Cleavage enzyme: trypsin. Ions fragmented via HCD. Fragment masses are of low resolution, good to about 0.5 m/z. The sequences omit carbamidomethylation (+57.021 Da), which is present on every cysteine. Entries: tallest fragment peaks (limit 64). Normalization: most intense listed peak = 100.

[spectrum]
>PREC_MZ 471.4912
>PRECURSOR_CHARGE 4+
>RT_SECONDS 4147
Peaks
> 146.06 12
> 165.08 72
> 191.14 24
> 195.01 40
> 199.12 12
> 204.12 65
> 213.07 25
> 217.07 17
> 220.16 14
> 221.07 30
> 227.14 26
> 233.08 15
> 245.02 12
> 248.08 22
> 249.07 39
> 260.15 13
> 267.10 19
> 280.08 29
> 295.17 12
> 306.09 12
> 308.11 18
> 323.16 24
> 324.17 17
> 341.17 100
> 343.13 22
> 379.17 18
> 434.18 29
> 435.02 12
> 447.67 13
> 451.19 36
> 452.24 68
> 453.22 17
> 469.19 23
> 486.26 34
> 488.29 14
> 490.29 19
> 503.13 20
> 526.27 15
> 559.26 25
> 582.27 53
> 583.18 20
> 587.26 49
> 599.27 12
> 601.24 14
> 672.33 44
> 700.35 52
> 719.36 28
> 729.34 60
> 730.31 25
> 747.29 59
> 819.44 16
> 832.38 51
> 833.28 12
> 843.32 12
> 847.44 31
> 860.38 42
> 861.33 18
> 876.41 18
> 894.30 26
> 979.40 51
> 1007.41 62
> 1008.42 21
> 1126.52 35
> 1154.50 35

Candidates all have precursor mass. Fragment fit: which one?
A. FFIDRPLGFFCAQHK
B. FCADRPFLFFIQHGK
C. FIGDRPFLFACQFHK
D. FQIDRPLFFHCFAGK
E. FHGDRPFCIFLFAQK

FCADRPFLFFIQHGK, labeled B.

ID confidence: 0.99
Assignments: y2 = 204.12; a2 = 280.08; b2 = 308.11; y3-H2O = 323.16; y3 = 341.17; b3 = 379.17; b7++ = 447.67; y4-H2O = 451.19; y4 = 469.19; y5 = 582.27; y5 isotope = 583.18; y6 = 729.34; b6 = 747.29; y7 = 876.41; b7 = 894.30; b8 = 1007.41; b8 isotope = 1008.42; b9 = 1154.50